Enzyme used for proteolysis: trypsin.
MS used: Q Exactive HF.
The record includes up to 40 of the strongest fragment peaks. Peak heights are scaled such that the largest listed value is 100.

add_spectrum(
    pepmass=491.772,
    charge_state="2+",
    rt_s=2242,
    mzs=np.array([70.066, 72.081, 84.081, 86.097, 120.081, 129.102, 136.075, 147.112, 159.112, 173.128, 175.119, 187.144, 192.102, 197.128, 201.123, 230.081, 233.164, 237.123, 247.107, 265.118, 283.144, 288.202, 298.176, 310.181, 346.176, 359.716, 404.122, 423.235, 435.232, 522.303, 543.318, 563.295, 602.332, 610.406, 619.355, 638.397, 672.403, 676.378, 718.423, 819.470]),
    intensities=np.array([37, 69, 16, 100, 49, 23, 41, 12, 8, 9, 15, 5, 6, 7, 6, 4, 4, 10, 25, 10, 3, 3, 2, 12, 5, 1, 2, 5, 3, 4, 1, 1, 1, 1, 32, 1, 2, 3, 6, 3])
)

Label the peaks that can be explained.
175.119 y1, 423.235 y3, 522.303 y4, 619.355 y5, 310.181 y5 2+, 718.423 y6, 359.716 y6 2+, 819.470 y7, 265.118 b2, 602.332 y5-NH3, 247.107 b2-H2O, 346.176 b3-H2O, 237.123 a2, 173.128 internal-TV-CO, 197.128 internal-VP, 201.123 internal-TV, 298.176 internal-TVP, 70.066 immonium P, 72.081 immonium V, 120.081 immonium F, 136.075 immonium Y

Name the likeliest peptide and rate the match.
YTVPVTFR
Conf.: 0.99

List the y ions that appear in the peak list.
y1, y3, y4, y5, y6 and y7.

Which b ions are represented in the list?
b2.